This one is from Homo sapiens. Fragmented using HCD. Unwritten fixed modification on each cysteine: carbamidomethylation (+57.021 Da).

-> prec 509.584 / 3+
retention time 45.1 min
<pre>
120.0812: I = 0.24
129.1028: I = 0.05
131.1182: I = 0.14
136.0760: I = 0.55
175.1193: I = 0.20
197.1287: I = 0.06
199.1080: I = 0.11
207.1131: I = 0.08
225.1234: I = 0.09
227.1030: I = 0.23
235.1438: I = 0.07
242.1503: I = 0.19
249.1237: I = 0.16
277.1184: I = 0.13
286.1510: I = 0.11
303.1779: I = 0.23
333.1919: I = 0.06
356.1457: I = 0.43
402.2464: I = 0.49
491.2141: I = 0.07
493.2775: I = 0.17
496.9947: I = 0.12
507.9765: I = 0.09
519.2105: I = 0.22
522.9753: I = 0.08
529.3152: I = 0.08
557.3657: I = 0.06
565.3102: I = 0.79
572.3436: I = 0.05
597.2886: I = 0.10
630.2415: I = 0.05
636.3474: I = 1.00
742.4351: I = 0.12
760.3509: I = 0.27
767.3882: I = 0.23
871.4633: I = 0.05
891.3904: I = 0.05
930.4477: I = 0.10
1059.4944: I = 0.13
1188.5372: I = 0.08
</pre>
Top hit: LQPEEYMAYVQR
Probability: 0.99
Alternative assignments: n/a
Formula: C68H103N17O21S; Calculated monoisotopic mass: 1525.7235 Da; Explained intensity: 74%; Bonds covered: 10 of 11; Source protein: Protein OS-9 (OS9, Q13438); Location: 250-261; Measured neutral mass: 1525.730 Da
Annotation: 136.08 imm Y, 175.12 y1+, 199.11 internal PE-CO, 225.12 b2-NH3+, 227.10 internal PE, 242.15 b2+, 286.15 y2-NH3+, 303.18 y2+, 356.15 internal PEE, 402.25 y3+, 519.21 internal PEEY, 565.31 y4+, 597.29 b5+, 636.35 y5+, 760.35 b6+, 767.39 y6+, 891.39 b7+, 930.45 y7+, 1059.49 y8+, 1188.54 y9+